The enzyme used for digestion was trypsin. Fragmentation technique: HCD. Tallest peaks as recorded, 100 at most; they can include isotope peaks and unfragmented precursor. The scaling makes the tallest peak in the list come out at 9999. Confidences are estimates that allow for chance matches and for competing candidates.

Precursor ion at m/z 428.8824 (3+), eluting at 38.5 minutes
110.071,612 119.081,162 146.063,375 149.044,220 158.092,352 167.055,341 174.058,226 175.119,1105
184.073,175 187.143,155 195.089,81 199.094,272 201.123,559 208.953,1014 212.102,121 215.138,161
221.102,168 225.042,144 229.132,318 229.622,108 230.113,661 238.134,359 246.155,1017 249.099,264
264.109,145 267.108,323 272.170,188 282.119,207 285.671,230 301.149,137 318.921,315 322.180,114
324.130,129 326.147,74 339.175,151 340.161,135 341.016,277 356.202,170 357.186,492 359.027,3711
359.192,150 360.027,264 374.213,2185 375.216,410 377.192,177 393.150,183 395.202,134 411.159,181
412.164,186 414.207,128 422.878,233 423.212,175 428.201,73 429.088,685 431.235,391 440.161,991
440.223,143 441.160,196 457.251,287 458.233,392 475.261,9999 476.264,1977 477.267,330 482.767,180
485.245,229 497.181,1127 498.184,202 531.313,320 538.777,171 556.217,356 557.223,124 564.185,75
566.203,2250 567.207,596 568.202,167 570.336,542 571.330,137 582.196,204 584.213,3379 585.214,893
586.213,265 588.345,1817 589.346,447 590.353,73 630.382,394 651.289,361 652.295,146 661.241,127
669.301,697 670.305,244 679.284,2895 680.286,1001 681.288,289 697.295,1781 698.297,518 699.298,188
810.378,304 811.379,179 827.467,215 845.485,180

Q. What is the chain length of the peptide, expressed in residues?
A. 11 amino acid residues.

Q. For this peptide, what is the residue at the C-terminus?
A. Arginine, symbol R.

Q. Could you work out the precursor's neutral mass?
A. From (m/z − 1.00728) × 3 we get 1283.625 Da.

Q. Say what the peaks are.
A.
175.119 y1
246.155 y2
374.213 y3
475.261 y4
238.134 y4++
588.345 y5
845.485 y8
174.058 b1
440.161 b3
497.181 b4
584.213 b5
697.295 b6
810.378 b7
158.092 y1-NH3
229.132 y2-NH3
356.202 y3-H2O
357.186 y3-NH3
457.251 y4-H2O
458.233 y4-NH3
229.622 y4-NH3++
570.336 y5-H2O
285.671 y5-H2O++
827.467 y8-H2O
482.767 y9-H2O++
566.203 b5-H2O
679.284 b6-H2O
146.063 a1
412.164 a3
556.217 a5
669.301 a6
422.878 precursor-H2O+++
187.143 internal IT-CO
195.089 internal HG
201.123 internal SI
212.102 internal TQ-H2O
215.138 internal IT
230.113 internal TQ
249.099 internal EH-H2O
264.109 internal HGS-H2O
267.108 internal EH
282.119 internal HGS
301.149 internal TQA
324.130 internal EHG
395.202 internal HGSI
411.159 internal EHGS
110.071 H immonium
375.216 y3 iso1
423.212 precursor-H2O+++ iso1
441.160 b3 iso1
476.264 y4 iso1
477.267 y4 iso2
498.184 b4 iso1
557.223 a5 iso1
567.207 b5-H2O iso1
585.214 b5 iso1
586.213 b5 iso2
589.346 y5 iso1
590.353 y5 iso2
670.305 a6 iso1
680.286 b6-H2O iso1
681.288 b6-H2O iso2
698.297 b6 iso1
699.298 b6 iso2
811.379 b7 iso1

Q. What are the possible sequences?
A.
- [Acetyl]-MEHGSIITQAR (almost certain, 99%)

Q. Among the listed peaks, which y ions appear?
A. y1, y2, y3, y4, y5 and y8.

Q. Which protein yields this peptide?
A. Carboxy-terminal domain RNA polymerase II polypeptide A small phosphatase 2 (CTDSP2, O14595), residues 1 to 11.